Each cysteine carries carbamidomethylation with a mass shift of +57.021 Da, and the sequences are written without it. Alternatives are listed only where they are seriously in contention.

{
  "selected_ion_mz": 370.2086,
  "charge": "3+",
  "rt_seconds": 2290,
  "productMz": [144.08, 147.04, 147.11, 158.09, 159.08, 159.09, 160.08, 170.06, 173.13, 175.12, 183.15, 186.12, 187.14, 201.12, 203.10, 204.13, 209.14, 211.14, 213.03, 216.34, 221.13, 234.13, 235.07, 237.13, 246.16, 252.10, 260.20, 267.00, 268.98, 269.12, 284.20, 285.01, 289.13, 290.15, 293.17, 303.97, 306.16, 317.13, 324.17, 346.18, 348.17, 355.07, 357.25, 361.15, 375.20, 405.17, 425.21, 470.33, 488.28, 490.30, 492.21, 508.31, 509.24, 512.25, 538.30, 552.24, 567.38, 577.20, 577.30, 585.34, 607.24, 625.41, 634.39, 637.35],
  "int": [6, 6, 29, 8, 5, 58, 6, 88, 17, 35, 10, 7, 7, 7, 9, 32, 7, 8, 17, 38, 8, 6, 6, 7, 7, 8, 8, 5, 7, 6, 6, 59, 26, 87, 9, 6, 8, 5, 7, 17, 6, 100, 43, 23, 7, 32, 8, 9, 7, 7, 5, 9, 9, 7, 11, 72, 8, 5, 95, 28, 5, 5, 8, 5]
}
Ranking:
1. TSVHVPLEAR, probability 90%
PTMs: none
Elemental formula: C48H81N15O15
Monoisotopic mass: 1107.6037 Da
Error: +0.3 ppm
Cleavages seen: 6 of 9
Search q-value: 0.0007
Source protein: Fibroblast growth factor receptor substrate 2 (FRS2, E1B7I9)
Residues: 210-219
Ions assigned: 175.12 y1, 585.34 y5, 293.17 y5++, 425.21 b4, 158.09 y1-NH3, 246.16 y2, 488.28 y4, 375.20 y3
Likely also present: NGPLPLK, 2+, precursor 369.73. Ions: 147.11 y1, 260.20 y2, 269.12 b3, 357.25 y3, 470.33 y4, 567.38 y5

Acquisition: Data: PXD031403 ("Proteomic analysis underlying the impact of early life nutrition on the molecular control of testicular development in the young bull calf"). The analysed material came from Bos taurus. The sample: material: testes parenchyma. The proteins had been digested by trypsin. Precursors were fragmented using HCD; instrument: Q Exactive.